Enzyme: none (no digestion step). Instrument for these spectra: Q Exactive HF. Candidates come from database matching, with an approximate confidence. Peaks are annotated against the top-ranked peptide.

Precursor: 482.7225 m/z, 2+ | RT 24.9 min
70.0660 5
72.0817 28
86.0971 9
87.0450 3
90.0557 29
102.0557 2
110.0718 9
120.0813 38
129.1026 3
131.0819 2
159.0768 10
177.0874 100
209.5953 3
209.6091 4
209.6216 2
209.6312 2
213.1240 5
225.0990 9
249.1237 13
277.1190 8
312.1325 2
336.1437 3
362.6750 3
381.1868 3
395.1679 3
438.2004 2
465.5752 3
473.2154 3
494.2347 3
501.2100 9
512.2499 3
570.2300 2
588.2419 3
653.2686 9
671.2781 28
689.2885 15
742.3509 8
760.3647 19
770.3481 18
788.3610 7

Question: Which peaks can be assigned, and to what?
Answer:
* 90.06 = y1 +A
* 177.09 = y2 +S
* 277.12 = b2 +FE
* 501.21 = b4 +SH
* 588.24 = b5 +S
* 689.29 = b6 +T
* 788.36 = b7 +V
* 438.20 = b8^2 +S
* 159.08 = y2-18
* 570.23 = b5-18
* 671.28 = b6-18
* 336.14 = b6-18^2
* 770.35 = b7-18
* 249.12 = a2
* 473.22 = a4
* 760.36 = a7
* 225.10 = internal-SH
* 312.13 = internal-SHS
* 72.08 = immonium V
* 102.06 = immonium E
* 110.07 = immonium H
* 120.08 = immonium F

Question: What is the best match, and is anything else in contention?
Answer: FESHSTVSA (0.99)

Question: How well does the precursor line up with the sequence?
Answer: A theoretical m/z of 482.7222 puts the error at +0.7 ppm.

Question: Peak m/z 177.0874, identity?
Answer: The ion at m/z 177.0874 is y2, corresponding to the last 2 residues (SA), charge 1+.

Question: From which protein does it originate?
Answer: Mucin-16 (MUC16, Q8WXI7), residues 4842 to 4850.

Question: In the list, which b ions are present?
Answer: b2, b4, b5, b6, b7 and b8.